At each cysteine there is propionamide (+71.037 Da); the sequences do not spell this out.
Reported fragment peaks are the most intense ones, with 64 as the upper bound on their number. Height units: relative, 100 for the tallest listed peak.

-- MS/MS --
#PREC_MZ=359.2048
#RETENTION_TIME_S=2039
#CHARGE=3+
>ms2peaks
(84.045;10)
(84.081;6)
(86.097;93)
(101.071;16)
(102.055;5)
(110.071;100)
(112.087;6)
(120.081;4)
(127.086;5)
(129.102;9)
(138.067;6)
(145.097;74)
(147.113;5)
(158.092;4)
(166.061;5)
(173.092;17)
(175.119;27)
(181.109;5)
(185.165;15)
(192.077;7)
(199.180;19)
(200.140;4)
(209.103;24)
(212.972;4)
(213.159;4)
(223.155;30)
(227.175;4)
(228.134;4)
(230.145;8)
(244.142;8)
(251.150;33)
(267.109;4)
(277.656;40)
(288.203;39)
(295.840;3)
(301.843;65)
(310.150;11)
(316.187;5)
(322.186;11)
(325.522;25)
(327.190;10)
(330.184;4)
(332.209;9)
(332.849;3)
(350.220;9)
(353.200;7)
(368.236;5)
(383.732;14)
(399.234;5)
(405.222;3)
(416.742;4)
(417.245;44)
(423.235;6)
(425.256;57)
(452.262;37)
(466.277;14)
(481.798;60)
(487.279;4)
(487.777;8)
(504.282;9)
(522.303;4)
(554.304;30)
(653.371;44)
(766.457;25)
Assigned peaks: 175.119 y1, 288.203 y2, 417.245 y3, 554.304 y4, 277.656 y4^2, 653.371 y5, 327.190 y5^2, 766.457 y6, 383.732 y6^2, 452.262 y7^2, 301.843 y7^3, 487.777 y8^2, 325.522 y8^3, 173.092 b2, 310.150 b3, 423.235 b4, 522.303 b5, 330.184 b6^2, 158.092 y1-NH3, 399.234 y3-H2O, 405.222 b4-H2O, 145.097 a2, 353.200 prec-H2O^3, 181.109 int(AH-CO), 185.165 int(LV-CO), 209.103 int(AH), 213.159 int(LV), 223.155 int(HL-CO), 251.150 int(HL), 267.109 int(HE), 322.186 int(AHL), 350.220 int(HLV), 487.279 int(HLVH), 84.045 imm. E-H2O, 86.097 imm. L/I, 102.055 imm. E, 110.071 imm. H, 112.087 imm. R-NH3
Suggested sequence: TAHLVHELR
Conf.: confident, 99%
Modified residues: none
Monoisotopic mass: 1074.5934 Da
Matched intensity: 76%
Bond coverage: 8 of 8
Source protein: 3-ketoacyl-CoA thiolase, mitochondrial (ACAA2, Q3T0R7)
Organism: Bos taurus
Observed mass: 1074.593 Da
Cleavage: one end was not made by the enzyme
Residues the ladder does not order: none

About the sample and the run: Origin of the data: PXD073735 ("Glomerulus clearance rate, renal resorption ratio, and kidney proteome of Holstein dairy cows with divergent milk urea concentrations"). Origin (species): Bos taurus. Sample conditions: strain: German Holstein; material: kidney cortex and medulla; medium: total mixed ration, 15% crude protein. Enzyme: trypsin. The spectra were recorded on Q Exactive HF.